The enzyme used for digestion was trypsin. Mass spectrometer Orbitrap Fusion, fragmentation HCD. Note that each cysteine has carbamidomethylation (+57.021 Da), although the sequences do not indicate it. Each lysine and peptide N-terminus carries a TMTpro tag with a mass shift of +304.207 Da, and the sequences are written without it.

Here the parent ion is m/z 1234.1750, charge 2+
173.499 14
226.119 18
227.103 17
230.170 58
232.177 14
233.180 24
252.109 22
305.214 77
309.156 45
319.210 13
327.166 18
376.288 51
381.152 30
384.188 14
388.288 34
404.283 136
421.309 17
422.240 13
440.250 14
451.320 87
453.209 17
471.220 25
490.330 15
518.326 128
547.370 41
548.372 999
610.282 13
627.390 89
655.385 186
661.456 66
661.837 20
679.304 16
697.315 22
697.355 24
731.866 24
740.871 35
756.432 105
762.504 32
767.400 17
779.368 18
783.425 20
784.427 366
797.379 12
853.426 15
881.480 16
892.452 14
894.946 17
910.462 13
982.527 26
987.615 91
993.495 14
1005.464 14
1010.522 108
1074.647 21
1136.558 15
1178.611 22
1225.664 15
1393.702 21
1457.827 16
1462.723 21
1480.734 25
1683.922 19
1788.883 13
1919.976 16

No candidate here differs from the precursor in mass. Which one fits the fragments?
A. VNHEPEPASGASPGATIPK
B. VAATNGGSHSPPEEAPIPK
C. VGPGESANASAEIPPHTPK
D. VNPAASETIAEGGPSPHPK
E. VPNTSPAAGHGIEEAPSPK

(A)

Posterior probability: 99%
Ion assignments: 451.320 y1, 548.372 y2, 661.456 y3, 762.504 y4, 987.615 y7, 1074.647 y8, 1457.827 y13, 1683.922 y15, 404.283 b1, 518.326 b2, 655.385 b3, 784.427 b4, 881.480 b5, 1010.522 b6, 1178.611 b8, 661.837 b10(2+), 1393.702 b11, 697.355 b11(2+), 1480.734 b12, 740.871 b12(2+), 853.426 b15(2+), 1919.976 b17, 767.400 b4-17, 993.495 b6-17, 1462.723 b12-18, 731.866 b12-18(2+), 1788.883 b16-18, 894.946 b16-18(2+), 376.288 a1, 490.330 a2, 627.390 a3, 756.432 a4, 982.527 a6, 1225.664 precursor-17(2+), 226.119 int(PGA), 227.103 int(EP), 252.109 int(NH), 327.166 int(PGAT), 381.152 int(NHE), 384.188 int(PASGA), 440.250 int(PGATI), 471.220 int(PASGAS), 305.214 tag ion